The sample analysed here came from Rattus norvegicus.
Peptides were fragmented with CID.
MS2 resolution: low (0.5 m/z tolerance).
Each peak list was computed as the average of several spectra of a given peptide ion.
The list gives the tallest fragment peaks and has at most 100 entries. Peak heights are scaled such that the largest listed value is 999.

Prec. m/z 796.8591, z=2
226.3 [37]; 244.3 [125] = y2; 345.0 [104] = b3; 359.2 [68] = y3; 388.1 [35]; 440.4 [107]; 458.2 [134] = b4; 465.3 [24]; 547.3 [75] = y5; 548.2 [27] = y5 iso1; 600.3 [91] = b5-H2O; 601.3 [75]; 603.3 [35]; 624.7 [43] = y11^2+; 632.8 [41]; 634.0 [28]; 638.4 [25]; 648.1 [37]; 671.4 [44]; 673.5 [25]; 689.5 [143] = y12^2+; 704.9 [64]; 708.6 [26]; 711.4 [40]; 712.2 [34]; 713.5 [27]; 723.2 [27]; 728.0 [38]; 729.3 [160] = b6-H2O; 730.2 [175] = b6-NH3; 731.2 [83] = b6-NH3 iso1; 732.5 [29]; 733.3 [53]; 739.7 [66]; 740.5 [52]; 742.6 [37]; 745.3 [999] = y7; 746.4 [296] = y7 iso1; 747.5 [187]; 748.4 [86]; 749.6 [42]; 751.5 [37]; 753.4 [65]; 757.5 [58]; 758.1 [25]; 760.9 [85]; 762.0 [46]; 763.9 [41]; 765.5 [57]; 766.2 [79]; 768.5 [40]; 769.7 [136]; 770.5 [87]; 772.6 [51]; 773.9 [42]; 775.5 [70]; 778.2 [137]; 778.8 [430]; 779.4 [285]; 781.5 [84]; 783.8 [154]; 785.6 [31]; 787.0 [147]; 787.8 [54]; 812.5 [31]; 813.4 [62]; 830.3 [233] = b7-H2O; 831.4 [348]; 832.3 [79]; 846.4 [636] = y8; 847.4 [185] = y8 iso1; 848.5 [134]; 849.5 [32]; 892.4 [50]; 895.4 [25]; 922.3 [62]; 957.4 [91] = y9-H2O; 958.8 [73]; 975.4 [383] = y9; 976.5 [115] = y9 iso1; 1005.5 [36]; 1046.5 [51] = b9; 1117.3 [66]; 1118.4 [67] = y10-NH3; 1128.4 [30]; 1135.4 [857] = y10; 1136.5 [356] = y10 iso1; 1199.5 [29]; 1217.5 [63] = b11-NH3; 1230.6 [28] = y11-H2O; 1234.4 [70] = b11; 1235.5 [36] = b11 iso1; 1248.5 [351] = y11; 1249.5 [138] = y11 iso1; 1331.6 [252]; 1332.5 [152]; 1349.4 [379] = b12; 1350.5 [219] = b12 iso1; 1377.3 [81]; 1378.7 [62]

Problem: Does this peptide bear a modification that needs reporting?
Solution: Yes. To be listed: carbamidomethylation on C5.

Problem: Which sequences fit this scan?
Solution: NTELC[+57.0215]ETPTTSDPK (confident)

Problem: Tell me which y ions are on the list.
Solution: y2, y3, y5, y7, y8, y9, y10, y11 and y12.